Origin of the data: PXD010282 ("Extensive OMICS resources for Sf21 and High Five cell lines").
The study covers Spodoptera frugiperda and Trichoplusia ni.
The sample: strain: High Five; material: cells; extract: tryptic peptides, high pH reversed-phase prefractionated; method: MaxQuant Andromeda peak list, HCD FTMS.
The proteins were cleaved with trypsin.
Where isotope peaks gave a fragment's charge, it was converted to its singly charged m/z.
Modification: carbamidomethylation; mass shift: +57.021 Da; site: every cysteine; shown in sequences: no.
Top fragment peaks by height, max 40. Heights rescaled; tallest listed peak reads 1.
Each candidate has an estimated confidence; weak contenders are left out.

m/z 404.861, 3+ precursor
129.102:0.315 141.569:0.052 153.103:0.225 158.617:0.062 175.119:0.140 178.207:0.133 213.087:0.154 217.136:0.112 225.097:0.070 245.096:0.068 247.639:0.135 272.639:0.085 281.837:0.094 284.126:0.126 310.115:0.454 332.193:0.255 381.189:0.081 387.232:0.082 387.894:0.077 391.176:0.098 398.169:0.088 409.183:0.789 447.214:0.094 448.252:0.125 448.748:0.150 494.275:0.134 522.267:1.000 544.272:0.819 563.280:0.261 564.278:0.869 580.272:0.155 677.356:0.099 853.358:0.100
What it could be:
1. N(deam)HGVIM(ox)PDANK | firm, 98%
Modified residues: deamidation on N1 and oxidation on M6; Molecular formula: C50H81N15O18S; Theoretical neutral mass: 1211.5605 Da; Bonds covered: 5 of 10; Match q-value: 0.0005; Neutral mass: 1211.561 Da
Ions assigned: 332.193 [y3], 544.272 [y5], 272.639 [y5^2+], 310.115 [b3], 409.183 [b4], 522.267 [b5], 129.102 [y1-H2O], 391.176 [b4-H2O], 225.097 [a2], 381.189 [a4], 494.275 [a5], 213.087 [internal-PD], 245.096 [internal-M(ox)P], 284.126 [internal-PDA], 398.169 [internal-PDAN]